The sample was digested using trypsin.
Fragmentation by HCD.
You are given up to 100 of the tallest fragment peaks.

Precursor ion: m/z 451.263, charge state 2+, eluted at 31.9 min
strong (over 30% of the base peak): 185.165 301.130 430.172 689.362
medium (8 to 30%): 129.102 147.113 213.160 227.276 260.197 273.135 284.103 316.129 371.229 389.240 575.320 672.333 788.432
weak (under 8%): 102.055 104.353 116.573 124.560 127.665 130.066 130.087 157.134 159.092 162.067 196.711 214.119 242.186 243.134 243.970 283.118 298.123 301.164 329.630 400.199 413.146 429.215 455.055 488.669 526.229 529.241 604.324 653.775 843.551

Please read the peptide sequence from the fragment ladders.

Precursor record: m/z 451.263 | charge 2+ | neutral mass 900.511 Da.

We read the y series from the C-terminus, starting from water plus a proton (19.018):
y1 147.113: +128.095 = K
y2 260.197: +113.084 = L/I
y3 389.240: +129.043 = E
y4 575.320: +186.080 = W
y5 689.362: +114.042 = N
y6 788.432: +99.070 = V
MH+ - last y ion: 113.09 = L/I

The sequence assigned to this spectrum is LVNWELK, and its computed mass is 900.507 Da. Note that the steps do not separate L from I.

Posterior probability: 99%
Fragment annotation:
102.055 → imm E
129.102 → y1-H2O
130.087 → y1-NH3
147.113 → y1
159.092 → imm W
185.165 → a2
213.160 → b2
214.119 → internal-VN
242.186 → y2-H2O
243.134 → internal-EL
260.197 → y2
273.135 → internal-NW-CO
301.130 → internal-NW
316.129 → internal-WE
371.229 → y3-H2O
389.240 → y3
400.199 → internal-VNW
429.215 → internal-WEL
430.172 → internal-NWE
529.241 → internal-VNWE
575.320 → y4
672.333 → y5-NH3
689.362 → y5
788.432 → y6